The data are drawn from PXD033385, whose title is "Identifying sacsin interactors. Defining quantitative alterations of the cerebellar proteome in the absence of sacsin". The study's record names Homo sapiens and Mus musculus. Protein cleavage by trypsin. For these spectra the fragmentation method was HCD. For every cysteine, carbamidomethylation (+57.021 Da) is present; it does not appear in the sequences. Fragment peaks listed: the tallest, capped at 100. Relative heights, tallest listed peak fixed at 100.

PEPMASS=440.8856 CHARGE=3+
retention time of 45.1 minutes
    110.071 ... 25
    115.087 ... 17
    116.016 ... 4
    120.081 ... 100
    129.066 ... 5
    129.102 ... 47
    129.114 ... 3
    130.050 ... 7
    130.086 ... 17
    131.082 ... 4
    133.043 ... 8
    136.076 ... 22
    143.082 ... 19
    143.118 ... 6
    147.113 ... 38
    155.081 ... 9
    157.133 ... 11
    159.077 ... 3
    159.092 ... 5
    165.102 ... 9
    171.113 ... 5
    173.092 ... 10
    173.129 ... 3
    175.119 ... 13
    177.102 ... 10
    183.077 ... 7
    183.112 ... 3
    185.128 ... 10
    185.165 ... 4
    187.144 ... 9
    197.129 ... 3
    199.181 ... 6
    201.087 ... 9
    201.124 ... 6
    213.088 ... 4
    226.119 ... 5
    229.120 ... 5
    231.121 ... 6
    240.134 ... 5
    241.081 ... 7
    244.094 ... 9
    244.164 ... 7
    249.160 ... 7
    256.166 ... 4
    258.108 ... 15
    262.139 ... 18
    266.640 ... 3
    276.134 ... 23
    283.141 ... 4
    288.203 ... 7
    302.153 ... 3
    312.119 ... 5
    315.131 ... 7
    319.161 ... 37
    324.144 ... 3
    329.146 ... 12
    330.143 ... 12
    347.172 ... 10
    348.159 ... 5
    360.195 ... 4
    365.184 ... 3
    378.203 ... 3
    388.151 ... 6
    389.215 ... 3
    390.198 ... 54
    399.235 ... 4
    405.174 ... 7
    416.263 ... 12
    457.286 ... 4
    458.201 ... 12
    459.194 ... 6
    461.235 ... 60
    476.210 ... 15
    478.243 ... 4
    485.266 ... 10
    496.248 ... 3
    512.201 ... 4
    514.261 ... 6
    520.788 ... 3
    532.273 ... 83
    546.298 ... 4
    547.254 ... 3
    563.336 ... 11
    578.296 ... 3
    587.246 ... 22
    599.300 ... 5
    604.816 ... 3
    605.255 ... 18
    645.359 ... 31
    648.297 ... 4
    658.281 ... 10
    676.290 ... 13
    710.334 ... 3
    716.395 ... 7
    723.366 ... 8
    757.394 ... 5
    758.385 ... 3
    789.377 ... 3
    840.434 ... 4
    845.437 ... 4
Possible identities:
1. EAFQEALAAAGDK (prob. 99%)
Calculated mass: 1319.6357 Da
Error: -0.6 ppm
Matched intensity: 70%
Cleavages seen: 11 of 12
Measured neutral mass: 1319.635 Da
Order taken from the database: E1-A2
Peak assignments: internal-AA-CO at 115.087, imm. F at 120.081, internal-AG at 129.066, y1-H2O at 129.102, y1-NH3 at 130.086, internal-AA at 143.082, y1 at 147.113, internal-AL-CO at 157.133, a2 at 173.092, b2-H2O at 183.077, internal-AL at 185.128, b2 at 201.087, y5 2+ at 231.121, internal-AGD at 244.094, internal-ALA at 256.166, internal-QE at 258.108, y2 at 262.139, y6 2+ at 266.640, internal-FQ at 276.134, internal-AAGD at 315.131, y3 at 319.161, internal-QEA at 329.146, b3-H2O at 330.143, internal-AFQ at 347.172, b3 at 348.159, y4 at 390.198, internal-FQE at 405.174, b4-H2O at 458.201, y5 at 461.235, b4 at 476.210, y10-H2O 2+ at 478.243, y6-H2O at 514.261, y6 at 532.273, b5-H2O at 587.246, b5 at 605.255, y7 at 645.359, a6 at 648.297, b6-H2O at 658.281, b6 at 676.290, y8 at 716.395, b7 at 789.377, y9 at 845.437